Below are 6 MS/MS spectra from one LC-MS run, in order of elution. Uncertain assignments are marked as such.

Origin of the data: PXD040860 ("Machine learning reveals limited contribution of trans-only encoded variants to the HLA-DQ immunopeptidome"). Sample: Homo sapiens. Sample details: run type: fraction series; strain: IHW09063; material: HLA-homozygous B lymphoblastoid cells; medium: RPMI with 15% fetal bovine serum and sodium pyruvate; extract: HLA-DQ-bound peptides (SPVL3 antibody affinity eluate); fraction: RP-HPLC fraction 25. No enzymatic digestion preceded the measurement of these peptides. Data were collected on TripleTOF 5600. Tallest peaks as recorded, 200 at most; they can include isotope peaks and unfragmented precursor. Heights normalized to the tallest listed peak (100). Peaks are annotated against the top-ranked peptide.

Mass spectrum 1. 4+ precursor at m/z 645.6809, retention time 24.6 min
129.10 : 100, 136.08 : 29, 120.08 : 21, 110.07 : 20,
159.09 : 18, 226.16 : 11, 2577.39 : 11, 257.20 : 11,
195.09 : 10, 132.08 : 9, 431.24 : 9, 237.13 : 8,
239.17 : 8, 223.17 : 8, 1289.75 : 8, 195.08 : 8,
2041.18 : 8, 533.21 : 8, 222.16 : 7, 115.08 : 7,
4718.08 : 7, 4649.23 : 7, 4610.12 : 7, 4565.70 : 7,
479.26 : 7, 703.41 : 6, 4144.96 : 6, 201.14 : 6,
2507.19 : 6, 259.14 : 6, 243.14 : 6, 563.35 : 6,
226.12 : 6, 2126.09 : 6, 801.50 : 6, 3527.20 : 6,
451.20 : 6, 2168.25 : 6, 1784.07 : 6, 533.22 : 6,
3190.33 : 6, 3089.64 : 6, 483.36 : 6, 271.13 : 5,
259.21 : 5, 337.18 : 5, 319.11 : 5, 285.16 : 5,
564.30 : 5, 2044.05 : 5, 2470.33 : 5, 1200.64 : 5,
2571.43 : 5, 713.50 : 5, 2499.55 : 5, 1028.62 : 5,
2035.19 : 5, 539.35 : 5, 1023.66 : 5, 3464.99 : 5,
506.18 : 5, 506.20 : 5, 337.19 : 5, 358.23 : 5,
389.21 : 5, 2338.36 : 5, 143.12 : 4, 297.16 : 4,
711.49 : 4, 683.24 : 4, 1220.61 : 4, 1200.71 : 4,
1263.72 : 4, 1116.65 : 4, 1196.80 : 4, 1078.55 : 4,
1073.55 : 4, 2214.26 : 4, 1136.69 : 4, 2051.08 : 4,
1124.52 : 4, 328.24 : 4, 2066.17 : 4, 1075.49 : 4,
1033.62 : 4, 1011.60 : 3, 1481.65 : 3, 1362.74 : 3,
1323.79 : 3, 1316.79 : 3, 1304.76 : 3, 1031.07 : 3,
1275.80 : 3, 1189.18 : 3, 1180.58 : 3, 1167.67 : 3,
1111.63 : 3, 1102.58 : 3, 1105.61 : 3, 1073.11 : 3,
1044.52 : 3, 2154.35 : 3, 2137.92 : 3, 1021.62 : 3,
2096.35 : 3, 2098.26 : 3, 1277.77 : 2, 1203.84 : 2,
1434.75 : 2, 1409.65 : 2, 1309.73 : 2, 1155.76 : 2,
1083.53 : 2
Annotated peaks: nothing assigned
ID: unassigned

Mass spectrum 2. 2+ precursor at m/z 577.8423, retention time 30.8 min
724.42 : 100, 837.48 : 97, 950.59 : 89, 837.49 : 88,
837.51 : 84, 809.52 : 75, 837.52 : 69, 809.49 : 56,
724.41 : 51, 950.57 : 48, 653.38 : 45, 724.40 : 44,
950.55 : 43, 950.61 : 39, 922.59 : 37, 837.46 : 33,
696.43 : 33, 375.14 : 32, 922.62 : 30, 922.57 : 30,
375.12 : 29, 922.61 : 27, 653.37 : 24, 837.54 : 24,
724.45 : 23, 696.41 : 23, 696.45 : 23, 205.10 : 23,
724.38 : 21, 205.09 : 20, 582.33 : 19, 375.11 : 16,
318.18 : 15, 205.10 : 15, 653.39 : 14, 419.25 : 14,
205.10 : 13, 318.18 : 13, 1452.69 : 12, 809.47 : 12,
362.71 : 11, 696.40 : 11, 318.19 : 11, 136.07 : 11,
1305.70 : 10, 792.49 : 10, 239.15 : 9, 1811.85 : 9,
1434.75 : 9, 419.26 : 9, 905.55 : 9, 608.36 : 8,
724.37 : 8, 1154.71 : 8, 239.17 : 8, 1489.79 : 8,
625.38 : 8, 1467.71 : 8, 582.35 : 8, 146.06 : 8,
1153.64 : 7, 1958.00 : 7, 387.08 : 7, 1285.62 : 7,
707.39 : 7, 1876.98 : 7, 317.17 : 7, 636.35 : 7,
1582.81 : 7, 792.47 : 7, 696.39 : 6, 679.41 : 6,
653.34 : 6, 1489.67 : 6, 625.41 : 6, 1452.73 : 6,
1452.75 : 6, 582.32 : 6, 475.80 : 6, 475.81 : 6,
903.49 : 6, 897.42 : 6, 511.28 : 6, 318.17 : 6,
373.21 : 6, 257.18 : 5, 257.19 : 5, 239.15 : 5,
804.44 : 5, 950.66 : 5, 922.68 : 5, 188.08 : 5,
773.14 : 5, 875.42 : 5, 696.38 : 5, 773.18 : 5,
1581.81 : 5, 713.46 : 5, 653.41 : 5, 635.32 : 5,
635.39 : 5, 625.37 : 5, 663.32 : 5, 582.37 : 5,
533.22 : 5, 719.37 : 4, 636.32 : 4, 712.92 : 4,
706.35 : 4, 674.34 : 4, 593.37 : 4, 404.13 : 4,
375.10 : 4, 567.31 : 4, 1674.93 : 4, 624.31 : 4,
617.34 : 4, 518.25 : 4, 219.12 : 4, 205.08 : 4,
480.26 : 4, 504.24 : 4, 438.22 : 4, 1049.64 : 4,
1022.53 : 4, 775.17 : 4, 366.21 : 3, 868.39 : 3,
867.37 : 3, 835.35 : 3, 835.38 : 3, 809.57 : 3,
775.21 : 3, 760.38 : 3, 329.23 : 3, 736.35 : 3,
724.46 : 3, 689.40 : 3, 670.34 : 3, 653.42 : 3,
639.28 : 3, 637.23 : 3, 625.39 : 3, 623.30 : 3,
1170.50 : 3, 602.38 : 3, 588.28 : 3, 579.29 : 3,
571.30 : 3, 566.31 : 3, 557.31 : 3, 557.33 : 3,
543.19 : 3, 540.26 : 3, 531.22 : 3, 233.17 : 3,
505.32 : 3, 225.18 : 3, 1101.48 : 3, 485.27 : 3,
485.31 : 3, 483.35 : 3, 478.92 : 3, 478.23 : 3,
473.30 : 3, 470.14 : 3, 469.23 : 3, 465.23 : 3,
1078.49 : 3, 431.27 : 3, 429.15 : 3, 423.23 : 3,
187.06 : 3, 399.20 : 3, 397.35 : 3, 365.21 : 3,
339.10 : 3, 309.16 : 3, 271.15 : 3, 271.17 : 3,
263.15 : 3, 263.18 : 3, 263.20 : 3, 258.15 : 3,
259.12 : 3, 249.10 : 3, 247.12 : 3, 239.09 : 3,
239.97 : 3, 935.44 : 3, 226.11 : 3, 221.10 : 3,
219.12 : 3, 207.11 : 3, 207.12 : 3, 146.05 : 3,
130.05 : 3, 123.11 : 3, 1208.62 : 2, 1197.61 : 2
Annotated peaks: nothing assigned
ID: none found

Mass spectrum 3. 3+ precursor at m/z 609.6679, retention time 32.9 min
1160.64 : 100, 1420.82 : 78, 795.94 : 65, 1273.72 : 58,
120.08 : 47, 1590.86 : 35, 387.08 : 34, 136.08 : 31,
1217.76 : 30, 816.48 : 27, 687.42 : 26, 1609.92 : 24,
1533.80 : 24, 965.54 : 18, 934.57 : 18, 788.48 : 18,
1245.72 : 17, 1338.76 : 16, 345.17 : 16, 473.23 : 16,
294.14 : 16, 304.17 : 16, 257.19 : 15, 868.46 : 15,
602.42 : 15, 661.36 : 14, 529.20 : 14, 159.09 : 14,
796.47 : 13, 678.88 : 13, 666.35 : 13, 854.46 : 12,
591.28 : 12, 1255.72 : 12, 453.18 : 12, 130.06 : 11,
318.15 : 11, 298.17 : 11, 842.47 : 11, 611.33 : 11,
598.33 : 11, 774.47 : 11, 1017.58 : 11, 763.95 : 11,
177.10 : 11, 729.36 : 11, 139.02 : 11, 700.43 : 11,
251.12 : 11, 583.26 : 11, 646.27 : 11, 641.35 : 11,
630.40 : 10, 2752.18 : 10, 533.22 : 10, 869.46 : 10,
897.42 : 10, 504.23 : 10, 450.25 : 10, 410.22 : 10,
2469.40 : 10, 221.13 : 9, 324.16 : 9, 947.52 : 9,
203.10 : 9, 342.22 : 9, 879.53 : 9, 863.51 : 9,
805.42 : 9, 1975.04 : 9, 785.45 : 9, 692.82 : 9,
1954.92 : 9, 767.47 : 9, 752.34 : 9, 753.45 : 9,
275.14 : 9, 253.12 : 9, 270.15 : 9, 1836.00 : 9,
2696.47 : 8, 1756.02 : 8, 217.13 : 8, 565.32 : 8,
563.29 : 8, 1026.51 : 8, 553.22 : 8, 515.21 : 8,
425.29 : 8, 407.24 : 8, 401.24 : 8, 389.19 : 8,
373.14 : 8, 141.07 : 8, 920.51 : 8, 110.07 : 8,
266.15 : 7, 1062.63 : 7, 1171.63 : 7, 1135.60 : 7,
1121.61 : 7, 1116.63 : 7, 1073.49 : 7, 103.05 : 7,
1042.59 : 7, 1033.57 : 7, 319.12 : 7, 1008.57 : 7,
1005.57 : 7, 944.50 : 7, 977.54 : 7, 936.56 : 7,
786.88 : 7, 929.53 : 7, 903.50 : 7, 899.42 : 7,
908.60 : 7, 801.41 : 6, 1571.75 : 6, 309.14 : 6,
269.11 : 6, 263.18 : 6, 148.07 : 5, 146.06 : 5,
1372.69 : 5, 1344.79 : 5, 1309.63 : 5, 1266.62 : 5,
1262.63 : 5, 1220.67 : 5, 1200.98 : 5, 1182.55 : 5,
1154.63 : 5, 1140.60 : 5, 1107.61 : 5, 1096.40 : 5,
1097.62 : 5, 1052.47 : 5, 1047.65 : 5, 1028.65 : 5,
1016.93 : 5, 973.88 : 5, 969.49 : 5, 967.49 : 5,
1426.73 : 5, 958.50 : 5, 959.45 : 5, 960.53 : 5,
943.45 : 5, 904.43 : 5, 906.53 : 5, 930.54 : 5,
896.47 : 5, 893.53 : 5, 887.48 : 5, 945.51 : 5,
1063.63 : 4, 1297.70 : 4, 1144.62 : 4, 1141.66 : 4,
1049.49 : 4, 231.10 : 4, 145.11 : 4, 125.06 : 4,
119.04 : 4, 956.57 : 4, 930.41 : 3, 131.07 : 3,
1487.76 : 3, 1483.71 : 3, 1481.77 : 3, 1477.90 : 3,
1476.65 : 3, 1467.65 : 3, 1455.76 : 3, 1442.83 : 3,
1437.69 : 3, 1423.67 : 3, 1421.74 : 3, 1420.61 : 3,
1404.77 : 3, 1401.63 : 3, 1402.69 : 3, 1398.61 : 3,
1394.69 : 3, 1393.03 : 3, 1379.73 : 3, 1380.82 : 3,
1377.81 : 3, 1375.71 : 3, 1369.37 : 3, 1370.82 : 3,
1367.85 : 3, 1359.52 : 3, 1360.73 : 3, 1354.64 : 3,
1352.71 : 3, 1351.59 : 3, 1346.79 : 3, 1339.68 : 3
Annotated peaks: y3 (294.14), y4 (407.24), b2 (304.17), b5 (630.40), b6 (816.48), b10 (1160.64), b11 (1273.72), b13 (1533.80), b14 (1590.86), b14^2 (795.94), b8-H2O (956.57), b11-H2O (1255.72), b12-H2O (1402.69), a11 (1245.72), int. M[Oxidation]IG (318.15), Imm-F (120.08)
ID: FRKVVWGTADIM[Oxidation]IGFA
Reliability: very high
Could also be: n/a
Modified residues: oxidation on M12
Calculated mass: 1825.9549 Da
Explained intensity: 23%
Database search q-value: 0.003

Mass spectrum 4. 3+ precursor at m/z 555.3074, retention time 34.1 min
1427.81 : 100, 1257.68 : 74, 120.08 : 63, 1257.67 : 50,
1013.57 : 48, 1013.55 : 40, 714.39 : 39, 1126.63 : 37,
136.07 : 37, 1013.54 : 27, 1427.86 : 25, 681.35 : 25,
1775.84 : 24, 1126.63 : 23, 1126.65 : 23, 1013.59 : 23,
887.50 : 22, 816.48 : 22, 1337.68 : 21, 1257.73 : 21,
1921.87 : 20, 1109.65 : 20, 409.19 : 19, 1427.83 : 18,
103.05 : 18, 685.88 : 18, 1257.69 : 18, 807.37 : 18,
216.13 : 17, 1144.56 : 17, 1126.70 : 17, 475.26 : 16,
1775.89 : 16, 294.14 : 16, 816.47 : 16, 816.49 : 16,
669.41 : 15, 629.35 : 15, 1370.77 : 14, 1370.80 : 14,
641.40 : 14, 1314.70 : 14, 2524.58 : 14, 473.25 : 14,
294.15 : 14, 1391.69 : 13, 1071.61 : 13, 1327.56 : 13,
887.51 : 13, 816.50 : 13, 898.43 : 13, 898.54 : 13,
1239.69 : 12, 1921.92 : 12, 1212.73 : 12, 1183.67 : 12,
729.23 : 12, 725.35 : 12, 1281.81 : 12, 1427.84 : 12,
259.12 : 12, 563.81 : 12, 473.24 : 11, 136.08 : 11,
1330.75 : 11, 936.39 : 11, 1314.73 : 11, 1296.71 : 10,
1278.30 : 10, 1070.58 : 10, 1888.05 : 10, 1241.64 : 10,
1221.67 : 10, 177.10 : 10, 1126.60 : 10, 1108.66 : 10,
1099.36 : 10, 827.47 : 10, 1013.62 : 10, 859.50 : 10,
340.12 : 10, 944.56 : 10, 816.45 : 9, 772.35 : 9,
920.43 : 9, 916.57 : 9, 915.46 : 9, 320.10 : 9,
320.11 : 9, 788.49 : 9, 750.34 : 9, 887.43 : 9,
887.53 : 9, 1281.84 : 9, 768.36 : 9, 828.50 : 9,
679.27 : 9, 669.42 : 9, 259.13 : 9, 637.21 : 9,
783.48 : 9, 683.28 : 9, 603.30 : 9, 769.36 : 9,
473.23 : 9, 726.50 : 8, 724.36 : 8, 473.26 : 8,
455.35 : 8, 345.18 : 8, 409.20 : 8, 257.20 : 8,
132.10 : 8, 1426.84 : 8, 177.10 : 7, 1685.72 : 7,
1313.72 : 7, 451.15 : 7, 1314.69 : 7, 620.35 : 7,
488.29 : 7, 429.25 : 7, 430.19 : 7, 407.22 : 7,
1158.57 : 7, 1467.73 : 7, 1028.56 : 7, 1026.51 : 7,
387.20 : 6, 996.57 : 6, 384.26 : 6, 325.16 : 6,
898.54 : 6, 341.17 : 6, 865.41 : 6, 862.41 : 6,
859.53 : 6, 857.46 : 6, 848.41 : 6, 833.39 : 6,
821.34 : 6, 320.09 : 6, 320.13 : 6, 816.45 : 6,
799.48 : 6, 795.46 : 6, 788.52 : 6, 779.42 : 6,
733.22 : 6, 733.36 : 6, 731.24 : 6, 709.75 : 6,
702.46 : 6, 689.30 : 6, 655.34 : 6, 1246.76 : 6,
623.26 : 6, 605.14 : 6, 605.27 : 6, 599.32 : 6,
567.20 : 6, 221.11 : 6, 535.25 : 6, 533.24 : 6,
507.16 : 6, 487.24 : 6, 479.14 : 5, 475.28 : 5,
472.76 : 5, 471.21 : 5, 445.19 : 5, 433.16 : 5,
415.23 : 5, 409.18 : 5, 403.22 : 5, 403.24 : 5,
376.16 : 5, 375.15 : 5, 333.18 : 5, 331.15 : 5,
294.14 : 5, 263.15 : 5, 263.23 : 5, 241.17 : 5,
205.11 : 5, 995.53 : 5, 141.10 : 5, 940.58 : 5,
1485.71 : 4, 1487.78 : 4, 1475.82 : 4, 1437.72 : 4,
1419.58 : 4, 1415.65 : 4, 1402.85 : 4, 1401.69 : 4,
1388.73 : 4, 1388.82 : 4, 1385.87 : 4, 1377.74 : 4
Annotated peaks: y3 (294.14), y4 (407.22), b3 (384.26), b5 (669.42), b7 (827.47), b8 (898.54), b9 (1013.55), b10 (1126.63), b10^2 (563.81), b11 (1257.68), b11^2 (629.35), b12 (1370.77), b12^2 (685.88), b13 (1427.81), b13^2 (714.39), y9-H2O (920.43), b9-H2O (995.53), b10-H2O (1108.66), b10-NH3 (1109.65), b11-H2O (1239.69), b11-H2O^2 (620.35), b14-NH3^2 (779.42), a2 (257.20), a7 (799.48), int. DIMI (473.24), Imm-F (120.08)
ID: RKVVWGTADIMIGFA
Reliability: very high
Could also be: n/a
Modified residues: none
Calculated mass: 1662.8916 Da
Explained intensity: 24%
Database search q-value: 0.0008

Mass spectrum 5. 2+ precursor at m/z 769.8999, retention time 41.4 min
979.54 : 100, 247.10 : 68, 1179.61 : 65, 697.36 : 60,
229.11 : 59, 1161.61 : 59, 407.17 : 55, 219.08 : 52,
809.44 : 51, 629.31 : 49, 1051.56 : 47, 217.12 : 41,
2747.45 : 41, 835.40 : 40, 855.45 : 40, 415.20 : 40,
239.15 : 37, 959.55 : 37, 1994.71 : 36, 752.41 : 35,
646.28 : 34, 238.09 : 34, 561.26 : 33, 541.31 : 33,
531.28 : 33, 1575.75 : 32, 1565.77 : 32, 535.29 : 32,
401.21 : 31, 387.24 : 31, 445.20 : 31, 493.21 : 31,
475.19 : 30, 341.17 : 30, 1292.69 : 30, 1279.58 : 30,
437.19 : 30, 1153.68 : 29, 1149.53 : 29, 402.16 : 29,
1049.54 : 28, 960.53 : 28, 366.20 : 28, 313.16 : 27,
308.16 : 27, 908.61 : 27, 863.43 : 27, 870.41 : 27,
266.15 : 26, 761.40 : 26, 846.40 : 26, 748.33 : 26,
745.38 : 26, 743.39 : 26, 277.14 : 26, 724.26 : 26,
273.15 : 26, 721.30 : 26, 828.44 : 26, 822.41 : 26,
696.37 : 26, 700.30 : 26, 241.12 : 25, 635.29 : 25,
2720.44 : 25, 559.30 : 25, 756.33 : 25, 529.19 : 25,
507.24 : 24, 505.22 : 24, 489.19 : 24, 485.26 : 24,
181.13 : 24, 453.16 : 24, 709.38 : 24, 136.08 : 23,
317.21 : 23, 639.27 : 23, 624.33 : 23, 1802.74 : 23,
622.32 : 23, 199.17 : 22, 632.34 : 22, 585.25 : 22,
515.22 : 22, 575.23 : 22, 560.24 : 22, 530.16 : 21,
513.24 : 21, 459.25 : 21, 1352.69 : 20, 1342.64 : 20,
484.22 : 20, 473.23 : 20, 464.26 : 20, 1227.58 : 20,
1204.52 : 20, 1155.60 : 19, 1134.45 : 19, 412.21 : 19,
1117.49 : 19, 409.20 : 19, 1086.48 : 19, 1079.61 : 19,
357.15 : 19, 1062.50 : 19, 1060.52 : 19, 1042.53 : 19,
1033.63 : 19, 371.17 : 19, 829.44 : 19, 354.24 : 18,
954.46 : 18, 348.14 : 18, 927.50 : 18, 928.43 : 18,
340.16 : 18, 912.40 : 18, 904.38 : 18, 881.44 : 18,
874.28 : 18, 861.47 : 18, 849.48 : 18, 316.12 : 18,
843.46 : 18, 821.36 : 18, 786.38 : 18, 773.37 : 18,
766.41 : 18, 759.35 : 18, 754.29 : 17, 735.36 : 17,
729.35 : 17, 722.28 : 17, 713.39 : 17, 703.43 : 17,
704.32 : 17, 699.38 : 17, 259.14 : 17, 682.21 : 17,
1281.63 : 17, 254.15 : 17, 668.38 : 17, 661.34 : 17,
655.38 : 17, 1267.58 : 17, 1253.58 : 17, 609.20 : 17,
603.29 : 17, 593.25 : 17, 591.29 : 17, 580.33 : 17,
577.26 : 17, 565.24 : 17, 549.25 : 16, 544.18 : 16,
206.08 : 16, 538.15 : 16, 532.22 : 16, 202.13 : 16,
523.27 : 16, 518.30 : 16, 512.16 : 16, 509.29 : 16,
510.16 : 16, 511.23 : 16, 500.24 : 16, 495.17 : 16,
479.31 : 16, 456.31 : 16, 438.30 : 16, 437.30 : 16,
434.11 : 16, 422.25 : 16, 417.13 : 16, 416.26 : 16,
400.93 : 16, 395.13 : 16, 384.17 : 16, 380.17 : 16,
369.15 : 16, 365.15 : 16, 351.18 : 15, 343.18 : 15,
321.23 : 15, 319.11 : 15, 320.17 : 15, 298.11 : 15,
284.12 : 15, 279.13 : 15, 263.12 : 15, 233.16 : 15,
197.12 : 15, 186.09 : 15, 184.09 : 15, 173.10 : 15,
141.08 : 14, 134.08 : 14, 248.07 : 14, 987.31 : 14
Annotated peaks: y3 (317.21), y6 (696.37), y7 (809.44), y9 (979.54), y11 (1179.61), y12 (1292.69), b4 (489.19), b5 (560.24), y11-H2O (1161.61), b11-H2O (1204.52), a2 (219.08), precursor-NH3^2 (761.40), Imm-Y (136.08)
ID: DMLEAGILDTYLGK
Reliability: high
Could also be: n/a
Modified residues: none
Calculated mass: 1537.7698 Da
Explained intensity: 11%
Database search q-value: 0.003

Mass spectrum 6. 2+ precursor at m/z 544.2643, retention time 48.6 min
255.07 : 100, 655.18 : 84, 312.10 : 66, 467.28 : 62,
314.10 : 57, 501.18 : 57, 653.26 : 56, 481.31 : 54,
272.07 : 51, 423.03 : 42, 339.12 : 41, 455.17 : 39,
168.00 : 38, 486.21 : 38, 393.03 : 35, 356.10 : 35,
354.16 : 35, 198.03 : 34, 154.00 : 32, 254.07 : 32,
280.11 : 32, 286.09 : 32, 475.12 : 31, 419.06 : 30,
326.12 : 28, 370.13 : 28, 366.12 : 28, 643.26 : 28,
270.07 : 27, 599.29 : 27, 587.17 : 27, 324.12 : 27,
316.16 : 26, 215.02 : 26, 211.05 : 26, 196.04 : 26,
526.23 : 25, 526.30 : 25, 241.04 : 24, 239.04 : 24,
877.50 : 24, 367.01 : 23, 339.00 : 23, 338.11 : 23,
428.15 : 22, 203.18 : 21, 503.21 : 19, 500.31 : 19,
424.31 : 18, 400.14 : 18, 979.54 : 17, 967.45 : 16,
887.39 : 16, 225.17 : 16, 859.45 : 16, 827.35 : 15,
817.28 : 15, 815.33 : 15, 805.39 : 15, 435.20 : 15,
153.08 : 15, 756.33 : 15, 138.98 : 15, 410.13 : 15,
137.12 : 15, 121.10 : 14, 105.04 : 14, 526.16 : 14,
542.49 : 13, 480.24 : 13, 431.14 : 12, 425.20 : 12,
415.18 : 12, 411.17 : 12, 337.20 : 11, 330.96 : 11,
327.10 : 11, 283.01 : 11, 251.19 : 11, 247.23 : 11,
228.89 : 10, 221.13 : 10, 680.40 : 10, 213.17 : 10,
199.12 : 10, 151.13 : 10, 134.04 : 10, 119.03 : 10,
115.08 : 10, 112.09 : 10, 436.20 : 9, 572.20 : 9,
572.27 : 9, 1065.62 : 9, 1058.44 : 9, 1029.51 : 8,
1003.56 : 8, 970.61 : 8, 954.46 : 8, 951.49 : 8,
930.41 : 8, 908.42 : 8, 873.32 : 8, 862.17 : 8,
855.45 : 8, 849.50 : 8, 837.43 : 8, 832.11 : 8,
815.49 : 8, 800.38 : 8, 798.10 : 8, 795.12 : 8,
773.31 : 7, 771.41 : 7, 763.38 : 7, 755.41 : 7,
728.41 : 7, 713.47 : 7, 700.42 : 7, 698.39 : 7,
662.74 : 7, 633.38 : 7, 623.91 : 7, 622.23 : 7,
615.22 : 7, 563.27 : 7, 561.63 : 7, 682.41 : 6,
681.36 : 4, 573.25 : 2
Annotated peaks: nothing assigned
ID: unidentified